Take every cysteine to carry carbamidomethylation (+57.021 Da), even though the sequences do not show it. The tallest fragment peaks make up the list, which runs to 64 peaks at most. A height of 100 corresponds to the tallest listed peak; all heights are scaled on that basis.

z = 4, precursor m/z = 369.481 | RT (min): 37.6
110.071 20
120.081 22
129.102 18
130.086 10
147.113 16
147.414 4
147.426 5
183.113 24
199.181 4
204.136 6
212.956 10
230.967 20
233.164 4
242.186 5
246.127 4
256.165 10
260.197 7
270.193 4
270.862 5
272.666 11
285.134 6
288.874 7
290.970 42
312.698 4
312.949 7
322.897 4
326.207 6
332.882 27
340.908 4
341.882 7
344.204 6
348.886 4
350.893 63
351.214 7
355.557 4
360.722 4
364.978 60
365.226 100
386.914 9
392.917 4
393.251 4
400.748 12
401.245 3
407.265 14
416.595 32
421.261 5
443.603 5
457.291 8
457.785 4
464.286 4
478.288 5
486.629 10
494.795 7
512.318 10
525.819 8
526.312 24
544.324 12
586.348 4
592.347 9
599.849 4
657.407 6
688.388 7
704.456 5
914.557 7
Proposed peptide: QVALRHLIHFLK (0.99)
Modified residues: none | Formula: C70H115N21O14 | Calculated monoisotopic mass: 1473.8932 Da | Matched intensity: 57% | Backbone bonds with an ion: 7 of 11
What each peak is:
mz,ion
110.071,H immonium
120.081,F immonium
129.102,y1-H2O
130.086,y1-NH3
147.113,y1
204.136,y3(2+)
242.186,y2-H2O
260.197,y2
270.193,internal-LR
272.666,y4(2+)
285.134,internal-HF
312.698,y10(4+)
344.204,b6-H2O(2+)
364.978,precursor-H2O(4+)
365.226,precursor-NH3(4+)
392.917,y9(3+)
393.251,y9(3+)+i
400.748,b7-H2O(2+)
401.245,b7-NH3(2+)
407.265,y3
416.595,y10(3+)
443.603,b11(3+)
457.291,b8-H2O(2+)
457.785,b8-NH3(2+)
478.288,internal-ALRH
525.819,b9-H2O(2+)
526.312,b9-NH3(2+)
544.324,y4
599.849,b10-NH3(2+)
657.407,y5
688.388,b6-NH3
914.557,b8-NH3

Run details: Experimental condition: run type: standard. Ions fragmented via HCD. The sample consists of synthetic peptides.